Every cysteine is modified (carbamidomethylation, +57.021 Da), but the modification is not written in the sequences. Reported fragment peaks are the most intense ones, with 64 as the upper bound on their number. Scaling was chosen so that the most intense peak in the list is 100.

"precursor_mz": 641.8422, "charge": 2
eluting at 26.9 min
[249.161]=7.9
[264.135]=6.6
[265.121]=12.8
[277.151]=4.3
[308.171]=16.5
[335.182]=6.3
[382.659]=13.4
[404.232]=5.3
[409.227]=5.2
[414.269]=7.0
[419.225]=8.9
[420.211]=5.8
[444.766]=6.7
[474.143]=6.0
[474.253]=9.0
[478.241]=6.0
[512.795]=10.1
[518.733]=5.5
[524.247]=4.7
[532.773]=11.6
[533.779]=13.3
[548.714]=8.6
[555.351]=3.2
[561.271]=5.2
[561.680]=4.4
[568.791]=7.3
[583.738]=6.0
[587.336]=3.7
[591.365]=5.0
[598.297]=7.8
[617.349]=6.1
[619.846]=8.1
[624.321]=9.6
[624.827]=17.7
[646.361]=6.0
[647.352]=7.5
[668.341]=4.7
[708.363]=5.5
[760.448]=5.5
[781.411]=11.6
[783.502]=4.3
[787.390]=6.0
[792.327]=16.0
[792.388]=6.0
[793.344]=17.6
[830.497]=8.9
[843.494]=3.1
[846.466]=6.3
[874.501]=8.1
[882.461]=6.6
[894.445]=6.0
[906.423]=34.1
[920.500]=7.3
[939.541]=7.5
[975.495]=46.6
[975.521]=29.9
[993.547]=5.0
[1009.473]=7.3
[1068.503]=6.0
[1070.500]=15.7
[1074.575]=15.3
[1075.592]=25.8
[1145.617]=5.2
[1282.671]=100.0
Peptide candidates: {"AHVESLTAALDR": "strong"}
Molecular formula: C54H91N17O19 | Calculated mass: 1281.6677 Da | Mass error: +1.7 ppm | Explained intensity: 26% | Backbone bonds with an ion: 6 of 11 | Measured neutral mass: 1281.670 Da | Order not fixed by the main ion series: A1-H2, T7-L10, D11-R12
Marked peaks: 646.361 -> y_6, 846.466 -> y_8 +SL, 975.521 -> y_9 +E, 1074.575 -> y_10 +V, 308.171 -> b_3 +AHV, 524.247 -> b_5 +ES, 993.547 -> b_10, 1282.671 -> precursor

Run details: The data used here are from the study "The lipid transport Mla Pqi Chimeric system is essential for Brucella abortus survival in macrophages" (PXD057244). The sample was obtained from Brucella abortus. Sample conditions: material: cell lysate; extract: Strep-tag affinity pull-down of MpcA (MagStrep XT beads). Proteins were proteolysed with trypsin. Mass spectrometer: timsTOF Pro.